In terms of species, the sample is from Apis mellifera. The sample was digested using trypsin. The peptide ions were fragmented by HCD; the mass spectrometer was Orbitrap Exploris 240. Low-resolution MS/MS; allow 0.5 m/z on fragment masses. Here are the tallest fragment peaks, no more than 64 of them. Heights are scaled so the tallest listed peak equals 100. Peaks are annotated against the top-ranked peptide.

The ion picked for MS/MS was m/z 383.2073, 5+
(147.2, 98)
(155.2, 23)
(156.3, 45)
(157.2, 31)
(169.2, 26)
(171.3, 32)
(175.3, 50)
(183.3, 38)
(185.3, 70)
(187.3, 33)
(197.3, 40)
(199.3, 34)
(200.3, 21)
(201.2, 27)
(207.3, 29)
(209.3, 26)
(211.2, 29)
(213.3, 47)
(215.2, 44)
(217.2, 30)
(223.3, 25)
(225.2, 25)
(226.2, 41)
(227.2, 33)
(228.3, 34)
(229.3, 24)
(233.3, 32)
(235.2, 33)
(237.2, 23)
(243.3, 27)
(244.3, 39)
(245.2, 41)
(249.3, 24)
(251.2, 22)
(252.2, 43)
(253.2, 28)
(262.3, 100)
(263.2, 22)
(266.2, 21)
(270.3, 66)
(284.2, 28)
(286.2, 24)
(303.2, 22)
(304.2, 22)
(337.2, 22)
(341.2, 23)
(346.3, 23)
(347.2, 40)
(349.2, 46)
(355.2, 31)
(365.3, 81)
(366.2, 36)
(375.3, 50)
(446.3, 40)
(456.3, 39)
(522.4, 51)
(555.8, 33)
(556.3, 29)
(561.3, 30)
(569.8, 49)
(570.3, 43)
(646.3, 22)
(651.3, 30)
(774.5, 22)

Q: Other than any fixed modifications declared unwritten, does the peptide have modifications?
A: No, none to report.

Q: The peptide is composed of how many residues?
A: Its length is 16 residues.

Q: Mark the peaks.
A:
147.2 y1
262.3 y2
349.2 y3
456.3 y8^2
228.3 b2
365.3 b3
183.3 b3^2
569.8 b9^2
211.2 b2-17
337.2 a3
774.5 y7 or y13^2

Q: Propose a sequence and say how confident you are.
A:
  LNHKPFTYHIVVNSDK (95%)

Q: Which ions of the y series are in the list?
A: y1, y2, y3 and y8.

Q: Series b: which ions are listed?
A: b2, b3 and b9.

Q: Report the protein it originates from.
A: Hexamerin 70b (Hex70b, Q6J4Q1), residues 493 to 508.

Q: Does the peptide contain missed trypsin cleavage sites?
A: Missed sites: 0.